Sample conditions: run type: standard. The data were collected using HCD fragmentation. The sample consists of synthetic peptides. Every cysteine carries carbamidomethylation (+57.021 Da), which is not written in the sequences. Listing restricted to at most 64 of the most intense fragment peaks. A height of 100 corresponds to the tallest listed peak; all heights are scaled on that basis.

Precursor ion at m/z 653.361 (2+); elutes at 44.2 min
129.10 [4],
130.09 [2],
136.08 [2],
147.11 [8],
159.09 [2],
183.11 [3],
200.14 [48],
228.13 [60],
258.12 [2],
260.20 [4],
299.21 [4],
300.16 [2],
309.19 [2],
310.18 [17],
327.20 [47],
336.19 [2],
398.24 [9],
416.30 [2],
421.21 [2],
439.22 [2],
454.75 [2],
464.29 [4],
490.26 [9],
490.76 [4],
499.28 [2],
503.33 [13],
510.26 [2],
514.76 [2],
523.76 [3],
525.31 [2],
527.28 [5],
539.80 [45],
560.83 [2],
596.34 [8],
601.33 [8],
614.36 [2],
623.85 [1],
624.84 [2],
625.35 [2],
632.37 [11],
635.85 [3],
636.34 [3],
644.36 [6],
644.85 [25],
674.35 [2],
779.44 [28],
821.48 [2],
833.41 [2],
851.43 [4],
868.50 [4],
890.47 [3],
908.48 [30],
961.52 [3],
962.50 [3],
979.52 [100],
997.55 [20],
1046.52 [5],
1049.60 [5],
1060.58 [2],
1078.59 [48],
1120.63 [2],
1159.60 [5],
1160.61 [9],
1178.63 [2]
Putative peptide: NLVAEFESRLK
ID confidence: almost certain
PTMs: none
Neutral mass: 1304.707 Da
Ions assigned:
| m/z | ion |
|---|---|
| 129.10 | y_1-H2O |
| 130.09 | y_1-NH3 |
| 147.11 | y_1 |
| 200.14 | a_2 |
| 228.13 | b_2 |
| 260.20 | y_2 |
| 299.21 | a_3 |
| 300.16 | int(VAE) |
| 309.19 | b_3-H2O |
| 310.18 | b_3-NH3 |
| 327.20 | b_3 |
| 398.24 | b_4 |
| 416.30 | y_3 |
| 454.75 | y_7++ |
| 490.26 | y_8++ |
| 503.33 | y_4 |
| 510.26 | b_5-NH3 |
| 514.76 | b_9-H2O++ |
| 523.76 | b_9++ |
| 527.28 | b_5 |
| 539.80 | y_9++ |
| 596.34 | y_10++ |
| 614.36 | y_5-H2O |
| 632.37 | y_5 |
| 644.36 | parent-H2O++ |
| 644.85 | parent-NH3++ |
| 674.35 | b_6 |
| 779.44 | y_6 |
| 890.47 | y_7-H2O |
| 908.48 | y_7 |
| 961.52 | y_8-H2O |
| 962.50 | y_8-NH3 |
| 979.52 | y_8 |
| 1046.52 | b_9 |
| 1060.58 | y_9-H2O |
| 1078.59 | y_9 |
| 1159.60 | b_10 |